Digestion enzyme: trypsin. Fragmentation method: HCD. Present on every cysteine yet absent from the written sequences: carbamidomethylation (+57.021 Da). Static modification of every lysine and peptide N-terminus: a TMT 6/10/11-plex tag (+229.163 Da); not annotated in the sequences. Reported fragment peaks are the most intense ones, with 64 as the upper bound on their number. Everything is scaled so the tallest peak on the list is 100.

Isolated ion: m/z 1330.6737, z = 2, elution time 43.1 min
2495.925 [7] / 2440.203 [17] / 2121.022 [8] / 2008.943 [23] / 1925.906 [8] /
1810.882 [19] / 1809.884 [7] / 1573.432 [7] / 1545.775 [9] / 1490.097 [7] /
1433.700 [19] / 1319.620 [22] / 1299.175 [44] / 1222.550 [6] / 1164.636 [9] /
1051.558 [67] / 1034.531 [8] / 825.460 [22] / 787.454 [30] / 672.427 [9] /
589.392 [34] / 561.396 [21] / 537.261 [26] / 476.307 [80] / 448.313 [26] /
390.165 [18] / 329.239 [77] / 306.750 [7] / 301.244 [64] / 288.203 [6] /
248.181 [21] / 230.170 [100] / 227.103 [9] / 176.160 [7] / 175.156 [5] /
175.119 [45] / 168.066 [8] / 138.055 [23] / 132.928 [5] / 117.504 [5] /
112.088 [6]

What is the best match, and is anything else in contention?
1) VFIM(+15.99)DNCEELIPEYLNFIR: 99%

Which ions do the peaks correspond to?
{"y(1)+ +R": 175.119, "y(2)+ +I": 288.203, "y(6)+": 825.460, "y(8)+ +PE": 1051.558, "y(9)+ +I": 1164.636, "y(14)+": 1809.884, "b(1)+ +V": 329.239, "b(2)+ +F": 476.307, "b(3)+ +I": 589.392, "y(8)-NH3+": 1034.531, "y(17)-CH4SO+": 2121.022, "b(4)-CH4SO+": 672.427, "b(5)-CH4SO+": 787.454, "b(9)-CH4SO+": 1319.620, "b(11)-CH4SO+": 1545.775, "a(1)+": 301.244, "a(2)+": 448.313, "a(3)+": 561.396, "int PE": 227.103, "int PEY": 390.165, "immonium R-NH3": 112.088, "cleaved tag": 230.170}

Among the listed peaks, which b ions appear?
b1, b2 and b3.

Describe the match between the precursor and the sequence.
The expected m/z is 1330.6687, making the error +3.7 ppm.

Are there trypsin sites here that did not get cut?
No site was missed.